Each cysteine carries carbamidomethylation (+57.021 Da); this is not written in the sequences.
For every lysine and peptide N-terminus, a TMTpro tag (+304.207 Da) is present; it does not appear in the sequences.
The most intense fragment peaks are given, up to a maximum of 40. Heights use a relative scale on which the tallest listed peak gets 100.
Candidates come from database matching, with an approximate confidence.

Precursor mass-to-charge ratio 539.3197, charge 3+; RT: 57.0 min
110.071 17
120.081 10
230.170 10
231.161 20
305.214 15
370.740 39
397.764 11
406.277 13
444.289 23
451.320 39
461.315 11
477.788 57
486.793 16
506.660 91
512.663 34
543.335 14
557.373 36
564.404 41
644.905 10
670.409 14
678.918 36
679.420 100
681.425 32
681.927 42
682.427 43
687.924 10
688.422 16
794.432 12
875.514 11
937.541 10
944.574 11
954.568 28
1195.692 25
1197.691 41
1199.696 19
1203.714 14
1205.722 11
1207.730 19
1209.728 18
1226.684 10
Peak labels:
451.320 → y1
564.404 → y2
461.315 → b1
231.161 → b1++
944.574 → y6-H3PO4
557.373 → b2-NH3
370.740 → b4-H3PO4++
954.568 → b6-H3PO4
477.788 → b6-H3PO4++
506.660 → parent-H3PO4+++
305.214 → whole tag
Assignment: RLPS(ph)VDLK
Confidence in the match: 0.99
Alternatives: none
PTMs: phosphorylation on S4
Molecular formula: C57[13C]14H125N14[15N]4O21P
Cleavages seen: 3 of 7
Measured neutral mass: 1614.937 Da
Specificity: one end was not made by the enzyme

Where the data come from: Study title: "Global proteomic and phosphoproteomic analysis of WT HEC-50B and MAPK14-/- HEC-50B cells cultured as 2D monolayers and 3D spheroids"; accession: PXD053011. Taxon: Homo sapiens. Sample details: strain: HEC-50B; material: cells; time: 12 days culture; extract: phosphopeptides (Fe-NTA enrichment); mixed conditions: wild type and MAPK14 knockout, 2D monolayer and 3D spheroid; fraction: 1. Proteolysis was carried out with trypsin. Instrument: Orbitrap Exploris 480 (fragmentation by HCD).